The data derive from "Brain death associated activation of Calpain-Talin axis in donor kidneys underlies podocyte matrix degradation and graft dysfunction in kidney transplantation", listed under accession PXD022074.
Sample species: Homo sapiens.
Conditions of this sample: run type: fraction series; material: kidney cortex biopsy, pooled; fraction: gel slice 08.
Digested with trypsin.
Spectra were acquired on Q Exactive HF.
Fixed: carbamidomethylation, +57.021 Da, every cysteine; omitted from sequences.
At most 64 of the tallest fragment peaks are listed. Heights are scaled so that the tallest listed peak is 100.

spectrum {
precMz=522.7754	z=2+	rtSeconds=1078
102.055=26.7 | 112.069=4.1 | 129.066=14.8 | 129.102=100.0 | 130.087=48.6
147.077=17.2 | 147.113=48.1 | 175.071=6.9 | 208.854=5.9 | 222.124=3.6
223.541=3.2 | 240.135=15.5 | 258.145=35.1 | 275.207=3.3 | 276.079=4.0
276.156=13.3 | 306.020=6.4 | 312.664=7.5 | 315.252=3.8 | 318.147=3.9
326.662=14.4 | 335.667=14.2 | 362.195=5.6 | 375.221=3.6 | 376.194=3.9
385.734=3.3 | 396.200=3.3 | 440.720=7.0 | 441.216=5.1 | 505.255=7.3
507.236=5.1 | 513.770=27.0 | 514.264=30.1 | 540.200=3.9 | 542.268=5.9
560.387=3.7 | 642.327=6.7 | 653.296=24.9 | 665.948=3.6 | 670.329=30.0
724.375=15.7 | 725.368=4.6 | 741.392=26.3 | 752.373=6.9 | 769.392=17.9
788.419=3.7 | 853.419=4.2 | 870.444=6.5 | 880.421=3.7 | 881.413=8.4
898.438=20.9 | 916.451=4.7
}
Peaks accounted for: {"147.113": "y1", "276.156": "y2", "375.221": "y3", "788.419": "y6", "542.268": "b4", "670.329": "b5", "335.667": "b5^2+", "769.392": "b6", "898.438": "b7", "129.102": "y1-H2O", "130.087": "y1-NH3", "258.145": "y2-H2O", "396.200": "b3-NH3", "653.296": "b5-NH3", "326.662": "b5-H2O^2+", "752.373": "b6-NH3", "376.194": "b6-H2O^2+", "880.421": "b7-H2O", "881.413": "b7-NH3", "440.720": "b7-H2O^2+", "441.216": "b7-NH3^2+", "642.327": "a5", "870.444": "a7", "513.770": "p-H2O^2+", "514.264": "p-NH3^2+", "102.055": "immonium E"}
Potential peptides:
1. QQREQVEK (99%)
Modified residues: none
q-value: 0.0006
From protein: Splicing factor, proline- and glutamine-rich (SFPQ, P23246)
Order not shown by the fragments: R3-E4